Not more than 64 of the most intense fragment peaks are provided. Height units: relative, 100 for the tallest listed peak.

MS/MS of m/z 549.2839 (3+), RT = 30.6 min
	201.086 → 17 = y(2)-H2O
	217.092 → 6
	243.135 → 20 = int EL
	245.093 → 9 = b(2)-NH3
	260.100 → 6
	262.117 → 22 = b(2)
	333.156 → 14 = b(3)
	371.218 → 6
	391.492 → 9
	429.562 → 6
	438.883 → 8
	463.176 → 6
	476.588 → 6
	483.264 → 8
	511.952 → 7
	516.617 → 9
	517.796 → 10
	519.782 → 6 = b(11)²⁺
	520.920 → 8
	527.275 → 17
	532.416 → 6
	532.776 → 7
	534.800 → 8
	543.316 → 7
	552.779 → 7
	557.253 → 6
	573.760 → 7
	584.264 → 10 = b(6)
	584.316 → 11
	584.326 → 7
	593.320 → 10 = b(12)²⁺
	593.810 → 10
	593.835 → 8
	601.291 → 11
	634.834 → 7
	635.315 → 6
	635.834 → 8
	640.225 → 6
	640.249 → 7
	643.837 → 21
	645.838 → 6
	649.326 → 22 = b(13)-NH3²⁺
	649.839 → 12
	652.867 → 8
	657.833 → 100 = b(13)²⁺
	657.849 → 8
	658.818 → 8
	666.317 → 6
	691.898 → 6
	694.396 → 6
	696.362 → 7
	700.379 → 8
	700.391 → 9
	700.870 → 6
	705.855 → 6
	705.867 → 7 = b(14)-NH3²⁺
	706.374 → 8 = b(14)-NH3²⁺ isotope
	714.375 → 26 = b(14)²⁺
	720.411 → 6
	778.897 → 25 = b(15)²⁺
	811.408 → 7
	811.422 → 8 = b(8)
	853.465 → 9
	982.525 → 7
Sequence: FNAGGHKVGLGFELEA
Chance of being right: 99%
Close rivals: none
Modifications: none; Calculated monoisotopic mass: 1644.8260 Da; Share of listed intensity explained: 44%; Bond coverage: 9 of 15; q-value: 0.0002; Organism: Mus musculus; Observed mass: 1644.830 Da; Order not fixed by the main ion series: F1-N2, G4-H6, K7-V8, G9-G11

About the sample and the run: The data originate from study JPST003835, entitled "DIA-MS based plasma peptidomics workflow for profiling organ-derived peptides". The sample material stems from Mus musculus. The sample: material: cerebellum; extract: endogenous peptide extract. The spectra come from peptides that were not subjected to protease digestion. Acquired on timsTOF HT.